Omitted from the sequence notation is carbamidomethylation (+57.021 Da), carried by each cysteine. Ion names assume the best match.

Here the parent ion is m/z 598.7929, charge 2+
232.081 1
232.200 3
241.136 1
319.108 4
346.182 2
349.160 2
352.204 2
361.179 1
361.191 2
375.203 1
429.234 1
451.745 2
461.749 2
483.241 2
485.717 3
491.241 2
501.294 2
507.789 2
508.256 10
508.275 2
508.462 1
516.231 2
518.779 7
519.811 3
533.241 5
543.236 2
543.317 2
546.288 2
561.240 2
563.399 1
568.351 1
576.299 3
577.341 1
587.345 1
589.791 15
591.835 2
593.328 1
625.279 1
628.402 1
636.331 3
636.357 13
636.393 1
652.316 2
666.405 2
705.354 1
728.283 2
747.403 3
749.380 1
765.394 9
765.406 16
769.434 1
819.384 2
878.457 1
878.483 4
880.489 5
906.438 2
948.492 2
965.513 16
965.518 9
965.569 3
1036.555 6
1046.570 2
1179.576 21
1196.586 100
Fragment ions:
361.179 y3+
508.256 y4+
636.357 y5+
765.394 y6+
878.483 y7+
965.513 y8+
1036.555 y9+
518.779 y9++
232.081 b2+
319.108 b3+
561.240 b5+
948.492 y8-NH3+
543.236 b5-H2O+
819.384 b7-NH3+
533.241 a5+
589.791 precursor-H2O++
1196.586 precursor+
Leading candidate: CASIQ[Deamidated]KFGER, probability 0.50; or CASLQ[Deamidated]KFGER, probability 0.50
Precursor neutral mass: 1195.571 Da

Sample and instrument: organism=Arabidopsis thaliana. Digested with trypsin. The mass spectrometer used was timsTOF Pro, with CID as the fragmentation method.